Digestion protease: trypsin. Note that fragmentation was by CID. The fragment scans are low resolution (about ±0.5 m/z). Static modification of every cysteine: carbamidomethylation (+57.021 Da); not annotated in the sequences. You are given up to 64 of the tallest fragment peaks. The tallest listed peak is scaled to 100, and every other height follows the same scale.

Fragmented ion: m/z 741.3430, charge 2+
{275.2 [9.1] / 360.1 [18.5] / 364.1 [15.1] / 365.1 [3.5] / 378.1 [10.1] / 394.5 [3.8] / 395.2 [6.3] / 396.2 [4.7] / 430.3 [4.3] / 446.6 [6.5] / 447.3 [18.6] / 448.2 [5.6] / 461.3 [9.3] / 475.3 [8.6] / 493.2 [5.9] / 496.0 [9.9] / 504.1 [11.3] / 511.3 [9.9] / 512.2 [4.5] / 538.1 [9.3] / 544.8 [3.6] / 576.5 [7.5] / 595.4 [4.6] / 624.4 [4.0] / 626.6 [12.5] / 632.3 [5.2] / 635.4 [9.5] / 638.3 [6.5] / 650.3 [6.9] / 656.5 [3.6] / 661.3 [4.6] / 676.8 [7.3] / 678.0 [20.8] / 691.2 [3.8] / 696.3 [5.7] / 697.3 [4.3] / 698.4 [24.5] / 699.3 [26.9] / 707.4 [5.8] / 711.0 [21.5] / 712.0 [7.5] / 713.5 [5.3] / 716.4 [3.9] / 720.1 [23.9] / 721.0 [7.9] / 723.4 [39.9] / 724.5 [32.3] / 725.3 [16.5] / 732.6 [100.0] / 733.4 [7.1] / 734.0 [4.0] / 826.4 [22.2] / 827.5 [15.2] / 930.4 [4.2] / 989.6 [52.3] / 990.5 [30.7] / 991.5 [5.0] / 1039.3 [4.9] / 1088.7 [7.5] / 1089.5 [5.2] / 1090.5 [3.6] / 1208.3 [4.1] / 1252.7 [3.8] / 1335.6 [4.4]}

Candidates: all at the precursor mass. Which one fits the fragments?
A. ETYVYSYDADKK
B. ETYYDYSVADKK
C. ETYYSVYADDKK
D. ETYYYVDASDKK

(A)
For the b and y ions, the match counts are 13 for A, 8 for B, 8 for C and 8 for D.

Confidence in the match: confident
Interpreted peaks:
mz,ion
275.2,y2
461.3,y4
475.3,b4-H2O
493.2,b4
544.8,y9^2
576.5,y5
626.6,y10^2
638.3,b5-H2O
656.5,b5
676.8,y11^2
732.6,p-H2O^2
826.4,y7
827.5,y7 13C
989.6,y8
990.5,y8 13C
1088.7,y9
1089.5,y9 13C